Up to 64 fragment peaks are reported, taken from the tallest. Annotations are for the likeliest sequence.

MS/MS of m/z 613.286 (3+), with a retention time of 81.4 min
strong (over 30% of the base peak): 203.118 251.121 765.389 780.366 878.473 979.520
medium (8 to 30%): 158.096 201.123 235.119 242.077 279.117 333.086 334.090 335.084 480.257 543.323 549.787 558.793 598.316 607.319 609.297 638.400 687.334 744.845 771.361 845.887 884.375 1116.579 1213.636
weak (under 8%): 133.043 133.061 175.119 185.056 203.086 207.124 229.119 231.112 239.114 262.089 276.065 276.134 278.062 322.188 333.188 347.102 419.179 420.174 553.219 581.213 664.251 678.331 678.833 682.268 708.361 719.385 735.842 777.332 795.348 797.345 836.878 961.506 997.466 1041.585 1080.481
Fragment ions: 175.119 y_1 +R; 333.188 y_3 +GT; 480.257 y_4 +F; 609.297 y_5 +E; 708.361 y_6 +V; 765.389 y_7 +G; 878.473 y_8 +I; 979.520 y_9 +T; 1116.579 y_10 +H; 558.793 y_10++; 1213.636 y_11 +P; 607.319 y_11++; 687.334 y_12++ +C[+57.0215]; 744.845 y_13++ +D; 780.366 y_14++ +A; 845.887 y_15++ +M; 279.117 b_2 +FM; 961.506 y_9-H2O; 549.787 y_10-H2O++; 598.316 y_11-H2O++; 678.331 y_12-H2O++; 735.842 y_13-H2O++; 771.361 y_14-H2O++; 836.878 y_15-H2O++; 251.121 a_2; 201.123 int. VE-CO; 203.086 int. MA; 207.124 int. PH-CO; 229.119 int. VE; 235.119 int. PH; 239.114 int. HT; 276.065 int. DC[+57.0215]; 347.102 int. ADC[+57.0215]; 133.043 C(cam) immonium; 678.833 y_12-H2O++ isotope
Call: FMADC[+57.0215]PHTIGVEFGTR
Match probability: 99%
Modifications: carbamidomethylation on C5 | Calculated monoisotopic mass: 1836.8287 Da | Matched intensity: 64% | Bonds covered: 14 of 15 | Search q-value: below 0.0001 | Organism: Mus musculus | Neutral mass: 1836.836 Da | Order not shown by the fragments: G14-T15

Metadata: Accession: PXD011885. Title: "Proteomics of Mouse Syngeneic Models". Sample origin: Mus musculus. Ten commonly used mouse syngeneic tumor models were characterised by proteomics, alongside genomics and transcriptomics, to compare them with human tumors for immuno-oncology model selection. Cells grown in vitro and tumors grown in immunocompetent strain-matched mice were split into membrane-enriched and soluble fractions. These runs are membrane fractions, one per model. The proteins were cleaved with trypsin. Instrument = Q Exactive; fragmentation = HCD.